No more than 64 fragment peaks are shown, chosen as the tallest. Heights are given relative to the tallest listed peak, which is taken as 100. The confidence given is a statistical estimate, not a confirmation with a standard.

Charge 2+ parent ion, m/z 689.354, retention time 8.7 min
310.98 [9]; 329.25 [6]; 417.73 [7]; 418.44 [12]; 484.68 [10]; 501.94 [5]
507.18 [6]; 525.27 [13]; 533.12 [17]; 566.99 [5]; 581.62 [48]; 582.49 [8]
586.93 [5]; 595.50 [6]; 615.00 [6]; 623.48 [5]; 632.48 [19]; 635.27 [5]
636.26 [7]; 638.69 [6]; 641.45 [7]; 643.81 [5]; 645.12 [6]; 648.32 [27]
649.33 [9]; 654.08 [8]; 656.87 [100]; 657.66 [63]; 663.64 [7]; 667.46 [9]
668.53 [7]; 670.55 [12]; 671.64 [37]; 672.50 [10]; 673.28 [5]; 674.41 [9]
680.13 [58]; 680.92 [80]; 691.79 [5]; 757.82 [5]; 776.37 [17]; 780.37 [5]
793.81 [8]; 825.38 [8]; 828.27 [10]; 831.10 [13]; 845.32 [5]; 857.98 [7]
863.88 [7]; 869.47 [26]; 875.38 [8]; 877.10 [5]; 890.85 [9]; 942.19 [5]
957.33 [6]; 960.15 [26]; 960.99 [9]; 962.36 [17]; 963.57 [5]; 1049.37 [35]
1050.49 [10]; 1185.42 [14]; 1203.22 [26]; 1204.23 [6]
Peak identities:
ion	m/z
precursor-18^2	680.13
y10^2	581.62
y9	1049.37
y5	648.32
b11	1203.22
b9	960.15
y11^2	632.48
y8	962.36
y4	533.12
y6	776.37
b11-18	1185.42
y9^2	525.27
b8-17	828.27
y9+i	1050.49
b9+i	960.99
b3-18	310.98
y5+i	649.33
y7	875.38
b11+i	1204.23
b3	329.25
b8	845.32
b9-18	942.19
Putative peptide: NTLSSVKDDKDR (0.99)
Modified residues: none; Molecular formula: C55H96N18O23; Calculated mass: 1376.6896 Da; Matched intensity: 41%; Bonds covered: 10 of 11; Protein's organism: Trichococcus patagoniensis; Observed mass: 1376.693 Da

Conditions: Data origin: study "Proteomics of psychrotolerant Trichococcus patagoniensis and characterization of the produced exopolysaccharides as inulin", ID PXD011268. Species of origin: Trichococcus patagoniensis. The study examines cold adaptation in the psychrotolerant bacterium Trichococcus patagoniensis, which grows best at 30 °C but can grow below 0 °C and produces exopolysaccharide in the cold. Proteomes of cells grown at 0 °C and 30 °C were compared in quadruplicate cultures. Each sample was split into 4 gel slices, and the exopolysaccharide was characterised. Experimental condition: strain: DSM 18806T; material: cells; treatment: growth at 0 °C; extract: French press lysate, in-gel tryptic digest; fraction: gel slice d. Protease: trypsin. Precursors were fragmented using CID; instrument: LTQ Orbitrap. Fragment masses are of low resolution, good to about 0.5 m/z.